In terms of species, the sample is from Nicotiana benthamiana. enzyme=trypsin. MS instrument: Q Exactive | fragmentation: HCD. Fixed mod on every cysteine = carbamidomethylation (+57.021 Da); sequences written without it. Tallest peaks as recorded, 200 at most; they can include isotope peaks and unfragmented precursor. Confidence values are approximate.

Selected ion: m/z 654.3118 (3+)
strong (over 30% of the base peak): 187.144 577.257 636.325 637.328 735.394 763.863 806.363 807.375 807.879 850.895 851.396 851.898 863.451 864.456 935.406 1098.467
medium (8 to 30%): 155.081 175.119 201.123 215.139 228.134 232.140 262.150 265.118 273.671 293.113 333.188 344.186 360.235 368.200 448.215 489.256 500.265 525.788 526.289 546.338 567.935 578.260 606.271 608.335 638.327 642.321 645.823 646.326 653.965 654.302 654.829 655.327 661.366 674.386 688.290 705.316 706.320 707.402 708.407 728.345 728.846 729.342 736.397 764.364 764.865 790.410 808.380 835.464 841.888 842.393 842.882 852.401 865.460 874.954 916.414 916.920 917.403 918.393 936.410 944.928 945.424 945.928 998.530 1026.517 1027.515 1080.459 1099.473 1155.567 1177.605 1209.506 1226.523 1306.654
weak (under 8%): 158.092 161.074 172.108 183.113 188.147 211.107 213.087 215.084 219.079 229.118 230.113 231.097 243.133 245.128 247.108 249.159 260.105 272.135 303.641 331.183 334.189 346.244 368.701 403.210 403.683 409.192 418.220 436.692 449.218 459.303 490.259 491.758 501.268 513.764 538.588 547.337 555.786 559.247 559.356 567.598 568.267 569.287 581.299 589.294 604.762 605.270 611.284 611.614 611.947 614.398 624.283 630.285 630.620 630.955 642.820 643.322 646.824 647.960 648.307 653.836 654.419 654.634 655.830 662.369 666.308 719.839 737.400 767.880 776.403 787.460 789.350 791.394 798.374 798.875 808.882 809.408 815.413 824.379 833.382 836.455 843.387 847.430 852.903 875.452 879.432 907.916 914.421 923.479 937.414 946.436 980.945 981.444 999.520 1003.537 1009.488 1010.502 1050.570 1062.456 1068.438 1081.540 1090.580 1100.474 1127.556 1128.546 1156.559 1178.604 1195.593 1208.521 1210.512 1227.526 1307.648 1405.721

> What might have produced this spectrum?
#1 RNFAFVQYETQEDASR | 0.99

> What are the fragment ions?
y1 at 175.119, y2 at 262.150, y3 at 333.188, y4 at 448.215, y5 at 577.257, y6 at 705.316, y7 at 806.363, y7 2+ at 403.683, y8 at 935.406, y9 at 1098.467, y10 at 1226.523, b3 at 418.220, b4 at 489.256, b5 at 636.325, b6 at 735.394, b6 2+ at 368.200, b7 at 863.451, b8 at 1026.517, b8 2+ at 513.764, b9 at 1155.567, y1-NH3 at 158.092, y5-H2O at 559.247, y6-NH3 at 688.290, y8-H2O at 917.403, y9-H2O at 1080.459, y10-H2O at 1208.521, y10-NH3 at 1209.506, y10-H2O 2+ at 604.762, b8-NH3 at 1009.488, a6 at 707.402, a9 at 1127.556, parent-H2O 3+ at 648.307, int. ET-H2O at 213.087, int. VQ at 228.134, int. TQ at 230.113, int. ET at 231.097, int. YE-CO at 265.118, int. YE at 293.113, y3 M+1 at 334.189, b6 2+ M+1 at 368.701, y4 M+1 at 449.218, b4 M+1 at 490.259, y5 M+1 at 578.260, b5 M+1 at 637.328, b5 M+2 at 638.327, y6 M+1 at 706.320, a6 M+1 at 708.407, b6 M+1 at 736.397, b6 M+2 at 737.400, b7 M+1 at 864.456, b7 M+2 at 865.460, y8 M+1 at 936.410, y8 M+2 at 937.414, b8 M+1 at 1027.515, y9 M+1 at 1099.473, y9 M+2 at 1100.474, y10-NH3 M+1 at 1210.512, y10 M+1 at 1227.526
Probably co-isolated: TITLEVESSDTIDNVKAK, 3+, precursor 655.01. Ions: b2 at 215.139, y3 at 346.244, y5 at 559.356, y6 at 674.386, y9 at 1003.537, y10 at 1090.580, y11 at 1177.605, y12 at 1306.654, y13 at 1405.721